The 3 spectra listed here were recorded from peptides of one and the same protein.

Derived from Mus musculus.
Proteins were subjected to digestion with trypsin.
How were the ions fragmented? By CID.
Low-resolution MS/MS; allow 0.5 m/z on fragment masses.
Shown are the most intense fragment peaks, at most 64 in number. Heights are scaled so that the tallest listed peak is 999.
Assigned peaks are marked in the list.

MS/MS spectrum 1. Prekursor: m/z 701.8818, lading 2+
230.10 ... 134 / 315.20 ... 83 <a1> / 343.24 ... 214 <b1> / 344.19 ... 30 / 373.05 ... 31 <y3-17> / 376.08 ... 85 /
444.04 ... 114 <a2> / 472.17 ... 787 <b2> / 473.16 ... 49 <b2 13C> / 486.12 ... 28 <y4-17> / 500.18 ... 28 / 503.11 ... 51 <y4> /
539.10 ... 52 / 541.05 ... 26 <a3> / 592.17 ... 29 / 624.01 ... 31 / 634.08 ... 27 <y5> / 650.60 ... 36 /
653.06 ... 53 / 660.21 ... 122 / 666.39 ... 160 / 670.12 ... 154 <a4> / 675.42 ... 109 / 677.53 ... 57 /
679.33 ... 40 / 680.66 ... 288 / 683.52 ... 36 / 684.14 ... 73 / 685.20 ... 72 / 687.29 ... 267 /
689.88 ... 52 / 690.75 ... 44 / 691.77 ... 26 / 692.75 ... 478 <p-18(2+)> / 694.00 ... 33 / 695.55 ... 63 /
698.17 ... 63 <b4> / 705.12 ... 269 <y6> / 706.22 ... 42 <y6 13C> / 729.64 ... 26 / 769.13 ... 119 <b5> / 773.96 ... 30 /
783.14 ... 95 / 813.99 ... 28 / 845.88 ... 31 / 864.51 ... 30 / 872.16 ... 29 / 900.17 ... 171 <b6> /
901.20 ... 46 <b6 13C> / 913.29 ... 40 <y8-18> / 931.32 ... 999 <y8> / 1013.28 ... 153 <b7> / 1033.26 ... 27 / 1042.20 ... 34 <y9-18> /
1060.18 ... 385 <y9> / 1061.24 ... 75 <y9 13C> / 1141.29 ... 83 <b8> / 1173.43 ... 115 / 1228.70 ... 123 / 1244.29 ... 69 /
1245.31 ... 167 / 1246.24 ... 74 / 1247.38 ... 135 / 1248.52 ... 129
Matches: {"[TMT6plex]-IEPEAMLQSR": 0.99}

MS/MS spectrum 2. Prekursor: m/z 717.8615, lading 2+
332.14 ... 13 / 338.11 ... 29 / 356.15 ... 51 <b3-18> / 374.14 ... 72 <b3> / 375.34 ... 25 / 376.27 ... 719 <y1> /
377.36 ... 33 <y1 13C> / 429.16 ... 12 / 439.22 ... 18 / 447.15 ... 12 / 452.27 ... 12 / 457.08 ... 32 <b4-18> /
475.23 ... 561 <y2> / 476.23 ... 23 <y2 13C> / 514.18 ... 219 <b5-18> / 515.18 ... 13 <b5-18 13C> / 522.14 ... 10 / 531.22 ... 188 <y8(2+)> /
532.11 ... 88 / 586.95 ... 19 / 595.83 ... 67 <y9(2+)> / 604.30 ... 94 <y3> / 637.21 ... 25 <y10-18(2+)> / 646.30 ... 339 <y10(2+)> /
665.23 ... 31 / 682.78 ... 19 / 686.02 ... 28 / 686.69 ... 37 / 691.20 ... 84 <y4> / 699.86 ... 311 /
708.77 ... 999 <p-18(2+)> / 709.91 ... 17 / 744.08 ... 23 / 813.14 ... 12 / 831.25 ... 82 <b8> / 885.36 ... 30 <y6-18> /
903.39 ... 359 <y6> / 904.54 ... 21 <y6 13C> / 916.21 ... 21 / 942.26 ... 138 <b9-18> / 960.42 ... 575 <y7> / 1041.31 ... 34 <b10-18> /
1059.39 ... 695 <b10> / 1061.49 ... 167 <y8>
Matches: {"[Acetyl]-TTETGPDSEVK[TMT6plex]": 0.99}

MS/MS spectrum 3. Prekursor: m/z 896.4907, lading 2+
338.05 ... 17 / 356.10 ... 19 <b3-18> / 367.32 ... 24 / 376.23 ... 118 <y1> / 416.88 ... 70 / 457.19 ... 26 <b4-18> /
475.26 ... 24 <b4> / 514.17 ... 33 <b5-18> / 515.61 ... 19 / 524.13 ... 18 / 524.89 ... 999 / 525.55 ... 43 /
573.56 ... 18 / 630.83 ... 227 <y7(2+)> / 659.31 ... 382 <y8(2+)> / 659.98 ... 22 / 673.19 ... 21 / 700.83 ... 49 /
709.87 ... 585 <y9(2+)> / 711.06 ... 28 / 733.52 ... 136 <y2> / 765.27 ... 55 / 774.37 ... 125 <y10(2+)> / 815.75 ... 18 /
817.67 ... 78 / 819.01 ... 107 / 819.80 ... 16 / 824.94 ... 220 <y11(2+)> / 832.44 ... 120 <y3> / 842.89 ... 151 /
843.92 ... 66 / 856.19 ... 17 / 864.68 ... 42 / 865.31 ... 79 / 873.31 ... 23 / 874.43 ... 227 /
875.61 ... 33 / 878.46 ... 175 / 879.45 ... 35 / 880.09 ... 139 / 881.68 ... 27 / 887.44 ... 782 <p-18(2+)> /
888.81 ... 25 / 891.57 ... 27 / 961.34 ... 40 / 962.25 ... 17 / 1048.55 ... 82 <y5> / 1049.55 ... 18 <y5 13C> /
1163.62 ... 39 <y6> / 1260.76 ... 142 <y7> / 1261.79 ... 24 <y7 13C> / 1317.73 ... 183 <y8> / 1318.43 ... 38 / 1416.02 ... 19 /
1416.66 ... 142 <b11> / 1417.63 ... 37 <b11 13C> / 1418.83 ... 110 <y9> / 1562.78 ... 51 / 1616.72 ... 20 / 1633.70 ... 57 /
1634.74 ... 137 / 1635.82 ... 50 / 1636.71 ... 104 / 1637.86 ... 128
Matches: {"[Acetyl]-TTETGPDSEVK[TMT6plex]K[TMT6plex]": 0.99}

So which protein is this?
Band 4.1-like protein 1 (Epb41l1, Q9Z2H5).

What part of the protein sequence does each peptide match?
TTETGPDSEVK (2-12), TTETGPDSEVKK (2-13), IEPEAMLQSR (710-719).

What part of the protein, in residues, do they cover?
Sequence coverage: 22/879 residues, 3%.